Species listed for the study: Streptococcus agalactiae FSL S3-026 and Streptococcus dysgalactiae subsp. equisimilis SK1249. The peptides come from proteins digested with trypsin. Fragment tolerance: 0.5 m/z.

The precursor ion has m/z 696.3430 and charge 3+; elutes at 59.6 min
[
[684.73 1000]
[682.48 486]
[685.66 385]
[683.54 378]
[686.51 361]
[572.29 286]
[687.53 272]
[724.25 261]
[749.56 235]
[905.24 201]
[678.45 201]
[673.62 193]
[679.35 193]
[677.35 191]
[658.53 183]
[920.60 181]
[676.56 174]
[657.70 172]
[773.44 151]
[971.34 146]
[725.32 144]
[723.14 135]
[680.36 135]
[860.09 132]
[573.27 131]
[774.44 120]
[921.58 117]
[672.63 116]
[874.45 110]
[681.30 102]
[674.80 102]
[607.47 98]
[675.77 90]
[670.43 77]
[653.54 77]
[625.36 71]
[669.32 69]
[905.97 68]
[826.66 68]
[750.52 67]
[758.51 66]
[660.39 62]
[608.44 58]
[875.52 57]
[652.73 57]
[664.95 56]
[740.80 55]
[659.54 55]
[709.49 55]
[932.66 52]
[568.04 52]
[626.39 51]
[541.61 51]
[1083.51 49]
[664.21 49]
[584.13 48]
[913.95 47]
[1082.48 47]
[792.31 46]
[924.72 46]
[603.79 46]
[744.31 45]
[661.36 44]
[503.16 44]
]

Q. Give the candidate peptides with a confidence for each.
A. LFNSYVTQEMTSNPNLTK
Certainty: very strong

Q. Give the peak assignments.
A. 572.29 is y5, 573.27 is y5 iso1, 607.47 is b10^2+, 625.36 is b5, 657.70 is b11^2+, 682.48 is y12^2+, 724.25 is b6, 725.32 is b6 iso1, 749.56 is b13-H2O^2+, 773.44 is y7, 874.45 is y8, 875.52 is y8 iso1, 913.95 is y16^2+, 920.60 is b16^2+, 971.34 is b17^2+, 1082.48 is b9

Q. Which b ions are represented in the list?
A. b5, b6, b9, b10, b11, b16 and b17.

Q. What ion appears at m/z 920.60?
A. The peak at m/z 920.60 belongs to b16^2+, i.e. the first 16 residues (LFNSYVTQEMTSNPNL), charge 2+.